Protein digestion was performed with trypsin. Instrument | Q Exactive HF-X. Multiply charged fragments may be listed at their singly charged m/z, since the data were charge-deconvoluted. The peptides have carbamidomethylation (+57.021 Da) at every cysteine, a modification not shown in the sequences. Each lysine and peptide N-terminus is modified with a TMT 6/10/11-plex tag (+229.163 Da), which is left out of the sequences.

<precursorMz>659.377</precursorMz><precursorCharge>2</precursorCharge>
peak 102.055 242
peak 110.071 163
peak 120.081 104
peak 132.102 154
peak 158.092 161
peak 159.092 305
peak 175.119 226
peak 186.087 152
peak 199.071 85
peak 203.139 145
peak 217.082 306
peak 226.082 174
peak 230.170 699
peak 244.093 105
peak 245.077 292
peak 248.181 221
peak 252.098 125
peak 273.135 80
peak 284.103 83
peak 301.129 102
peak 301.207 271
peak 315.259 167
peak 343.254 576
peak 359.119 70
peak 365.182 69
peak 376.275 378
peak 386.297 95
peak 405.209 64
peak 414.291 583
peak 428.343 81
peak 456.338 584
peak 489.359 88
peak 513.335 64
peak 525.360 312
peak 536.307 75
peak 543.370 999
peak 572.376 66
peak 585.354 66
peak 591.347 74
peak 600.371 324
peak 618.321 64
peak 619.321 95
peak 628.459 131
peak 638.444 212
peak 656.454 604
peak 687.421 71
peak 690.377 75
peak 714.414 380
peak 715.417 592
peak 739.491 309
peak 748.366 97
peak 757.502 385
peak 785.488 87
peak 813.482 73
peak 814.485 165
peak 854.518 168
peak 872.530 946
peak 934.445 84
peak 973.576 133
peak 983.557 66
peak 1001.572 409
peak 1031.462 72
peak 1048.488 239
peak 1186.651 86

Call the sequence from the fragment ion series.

The precursor ion (m/z 659.377, charge 2+) has a neutral mass of 1316.739 Da.

The b-ion series, read from the N-terminus, with a start of 1.007 (one proton):
b1 343.254: +342.247 = L/I with the terminal +229.16
b2 456.338: +113.084 = L/I
b3 543.370: +87.032 = S
b4 656.454: +113.084 = L/I
b5 757.502: +101.048 = T
b6 872.530: +115.028 = D
b7 1001.572: +129.042 = E
b9 1186.651: +185.079 = a gap that could be A + N, or G + Q
Difference between MH+ less water and the last b ion: 113.09 = L/I

That gives LLSLTDE<gap 185.079>L; these steps do not settle the rest. Each L may be isoleucine.

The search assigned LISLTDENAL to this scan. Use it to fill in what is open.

NA weighs 185.080, for the gap of 185.079.
Whole peptide: calculated 1316.739 Da, measured 1316.739.

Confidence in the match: almost certain, 99%
Fragment assignments: 132.102 y1; 203.139 y2; 343.254 b1; 456.338 b2; 543.370 b3; 656.454 b4; 757.502 b5; 872.530 b6; 1001.572 b7; 1186.651 b9; 525.360 b3-H2O; 638.444 b4-H2O; 739.491 b5-H2O; 854.518 b6-H2O; 983.557 b7-H2O; 315.259 a1; 428.343 a2; 628.459 a4; 973.576 a7; 158.092 int NA-CO; 186.087 int NA; 199.071 int TD-H2O; 217.082 int TD; 226.082 int EN-H2O; 244.093 int EN; 245.077 int DE; 359.119 int DEN; 102.055 imm. E; 230.170 whole tag